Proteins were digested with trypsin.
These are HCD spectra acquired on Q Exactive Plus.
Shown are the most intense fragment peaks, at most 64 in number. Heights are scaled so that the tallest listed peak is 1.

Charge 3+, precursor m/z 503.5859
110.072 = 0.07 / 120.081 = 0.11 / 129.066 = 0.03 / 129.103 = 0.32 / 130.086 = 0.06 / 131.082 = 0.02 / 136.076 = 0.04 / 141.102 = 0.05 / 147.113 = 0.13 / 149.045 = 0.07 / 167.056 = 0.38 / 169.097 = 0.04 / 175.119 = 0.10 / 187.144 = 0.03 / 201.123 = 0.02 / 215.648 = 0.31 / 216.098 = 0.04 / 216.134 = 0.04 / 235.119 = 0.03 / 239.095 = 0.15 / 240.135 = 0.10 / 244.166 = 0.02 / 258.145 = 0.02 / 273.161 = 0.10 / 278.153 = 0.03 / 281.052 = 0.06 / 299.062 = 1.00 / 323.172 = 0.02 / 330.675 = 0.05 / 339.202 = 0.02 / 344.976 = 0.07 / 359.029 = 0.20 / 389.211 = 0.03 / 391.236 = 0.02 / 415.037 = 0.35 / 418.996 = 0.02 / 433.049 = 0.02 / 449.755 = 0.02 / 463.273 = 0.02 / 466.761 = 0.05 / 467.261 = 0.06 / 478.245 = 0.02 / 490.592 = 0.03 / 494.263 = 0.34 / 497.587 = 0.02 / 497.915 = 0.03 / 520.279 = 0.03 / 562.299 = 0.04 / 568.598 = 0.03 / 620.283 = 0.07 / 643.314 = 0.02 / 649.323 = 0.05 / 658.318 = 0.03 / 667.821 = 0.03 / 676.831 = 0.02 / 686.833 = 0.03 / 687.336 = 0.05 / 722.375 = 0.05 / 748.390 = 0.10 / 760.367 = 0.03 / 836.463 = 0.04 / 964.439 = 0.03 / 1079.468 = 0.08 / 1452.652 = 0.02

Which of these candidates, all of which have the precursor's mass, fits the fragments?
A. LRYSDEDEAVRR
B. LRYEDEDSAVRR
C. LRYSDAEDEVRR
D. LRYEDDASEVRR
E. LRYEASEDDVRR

The peptide is LRYEASEDDVRR (E).

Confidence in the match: confident, 99%
Fragment ions: 136.076 Y immonium | 175.119 y(1)+ | 215.648 y(3)++ | 273.161 y(4)++ | 330.675 y(5)++ | 497.587 prec-H2O+++ | 497.915 prec-NH3+++ | 562.299 b(4)+ | 620.283 y(10)++ | 643.314 y(5)-NH3+ | 667.821 b(11)++ | 964.439 b(8)+ | 1079.468 b(9)+